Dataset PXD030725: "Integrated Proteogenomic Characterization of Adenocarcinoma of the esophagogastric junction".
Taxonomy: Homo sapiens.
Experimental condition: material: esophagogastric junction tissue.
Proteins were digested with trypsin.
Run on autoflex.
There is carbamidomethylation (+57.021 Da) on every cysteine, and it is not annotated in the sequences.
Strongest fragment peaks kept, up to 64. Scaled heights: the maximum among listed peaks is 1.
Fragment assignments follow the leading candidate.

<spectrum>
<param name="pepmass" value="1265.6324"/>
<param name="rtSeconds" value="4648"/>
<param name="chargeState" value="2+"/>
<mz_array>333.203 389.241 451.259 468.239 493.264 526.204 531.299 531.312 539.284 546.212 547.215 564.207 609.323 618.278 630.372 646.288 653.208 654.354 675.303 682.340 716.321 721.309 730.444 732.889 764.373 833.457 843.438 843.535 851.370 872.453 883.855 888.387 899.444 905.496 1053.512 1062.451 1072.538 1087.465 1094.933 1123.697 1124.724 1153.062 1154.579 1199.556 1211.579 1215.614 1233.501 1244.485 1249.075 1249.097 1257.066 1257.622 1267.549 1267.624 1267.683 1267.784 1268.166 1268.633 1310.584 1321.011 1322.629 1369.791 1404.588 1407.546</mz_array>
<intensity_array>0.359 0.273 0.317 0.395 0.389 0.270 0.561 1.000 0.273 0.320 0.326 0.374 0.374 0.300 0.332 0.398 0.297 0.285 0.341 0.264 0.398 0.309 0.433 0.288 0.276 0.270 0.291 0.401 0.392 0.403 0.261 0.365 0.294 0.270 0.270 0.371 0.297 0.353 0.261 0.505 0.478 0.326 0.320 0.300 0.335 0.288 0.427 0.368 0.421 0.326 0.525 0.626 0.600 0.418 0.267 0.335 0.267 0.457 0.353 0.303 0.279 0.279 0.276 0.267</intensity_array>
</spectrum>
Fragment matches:
- y5, 531.31
- y6 +V, 630.37
- y11, 1123.70
- b6, 721.31
- b10, 1244.49
- b11 +Y, 1407.55
- y13-H2O, 1369.79
Call: INSNYEFCDTYPAIIVVPTSVK
Estimated confidence: possible
Next best: -
Neutral mass: 2529.250 Da